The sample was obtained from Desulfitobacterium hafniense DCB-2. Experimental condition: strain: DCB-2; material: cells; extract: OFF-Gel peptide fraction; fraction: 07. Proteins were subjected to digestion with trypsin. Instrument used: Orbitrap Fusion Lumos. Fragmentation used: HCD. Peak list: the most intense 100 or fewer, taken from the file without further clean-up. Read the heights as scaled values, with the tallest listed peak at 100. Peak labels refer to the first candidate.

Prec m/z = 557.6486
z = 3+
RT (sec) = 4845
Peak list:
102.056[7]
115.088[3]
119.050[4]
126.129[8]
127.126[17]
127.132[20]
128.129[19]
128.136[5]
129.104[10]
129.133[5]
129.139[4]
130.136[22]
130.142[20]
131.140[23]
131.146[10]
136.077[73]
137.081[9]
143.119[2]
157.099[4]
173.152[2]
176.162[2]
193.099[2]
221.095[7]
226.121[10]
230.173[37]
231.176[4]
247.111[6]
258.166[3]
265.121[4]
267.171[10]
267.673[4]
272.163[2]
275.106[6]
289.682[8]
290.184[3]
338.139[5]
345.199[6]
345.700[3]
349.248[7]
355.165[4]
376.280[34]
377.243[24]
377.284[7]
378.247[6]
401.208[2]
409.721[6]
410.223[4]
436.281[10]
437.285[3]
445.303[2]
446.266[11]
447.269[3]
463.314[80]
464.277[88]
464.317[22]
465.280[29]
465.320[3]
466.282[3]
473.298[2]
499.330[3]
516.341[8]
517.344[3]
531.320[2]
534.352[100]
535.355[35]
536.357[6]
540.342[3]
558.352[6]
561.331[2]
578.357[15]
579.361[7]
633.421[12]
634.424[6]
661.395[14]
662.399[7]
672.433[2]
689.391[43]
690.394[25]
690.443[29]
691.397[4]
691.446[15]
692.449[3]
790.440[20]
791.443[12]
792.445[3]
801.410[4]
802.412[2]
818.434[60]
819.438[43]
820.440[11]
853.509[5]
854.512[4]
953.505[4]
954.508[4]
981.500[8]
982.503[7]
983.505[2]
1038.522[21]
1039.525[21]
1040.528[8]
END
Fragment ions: 376.28 (y1), 463.31 (y2), 534.35 (y3), 633.42 (y4), 690.44 (y5), 853.51 (y6), 377.24 (b1), 464.28 (b2), 561.33 (b3), 689.39 (b4), 818.43 (b5), 981.50 (b6), 1038.52 (b7), 445.30 (y2-H2O), 516.34 (y3-H2O), 672.43 (y5-H2O), 446.27 (b2-H2O), 801.41 (b5-NH3), 349.25 (a1), 436.28 (a2), 661.40 (a4), 790.44 (a5), 953.51 (a6), 129.10 (internal GV-CO), 157.10 (internal GV), 193.10 (internal YG-CO), 221.10 (internal YG), 226.12 (internal PQ), 355.17 (internal PQE), 102.06 (imm E), 136.08 (imm Y), 230.17 (whole tag), 126.13 (tag reporter), 127.13 (tag reporter), 127.13 (tag reporter), 128.13 (tag reporter), 128.14 (tag reporter), 129.13 (tag reporter), 129.14 (tag reporter), 130.14 (tag reporter), 130.14 (tag reporter), 131.14 (tag reporter), 131.15 (tag reporter), 137.08 (imm Y 13C), 231.18 (whole tag 13C), 377.28 (y1 13C), 378.25 (b1 13C), 437.29 (a2 13C), 447.27 (b2-H2O 13C), 464.32 (y2 13C), 465.28 (b2 13C), 465.32 (y2 13C2), 466.28 (b2 13C2), 517.34 (y3-H2O 13C), 535.36 (y3 13C), 536.36 (y3 13C2), 634.42 (y4 13C), 662.40 (a4 13C), 690.39 (b4 13C), 691.40 (b4 13C2), 691.45 (y5 13C), 692.45 (y5 13C2), 791.44 (a5 13C), 792.45 (a5 13C2), 802.41 (b5-NH3 13C), 819.44 (b5 13C), 820.44 (b5 13C2), 854.51 (y6 13C), 954.51 (a6 13C), 982.50 (b6 13C), 983.51 (b6 13C2), 1039.53 (b7 13C), 1040.53 (b7 13C2)
Candidate: [+229.1629]-FSPQEYGVASK[+229.1629]
How sure: 99%
PTMs: a TMT 6/10/11-plex tag on the N-terminus and a TMT 6/10/11-plex tag on K11; Chemical formula: C71[13C]8H121N15[15N]2O22; Monoisotopic mass: 1669.9081 Da; Mass error: +9.5 ppm; Intensity explained: 91%; Bonds covered: 10 of 10; Species: Desulfitobacterium hafniense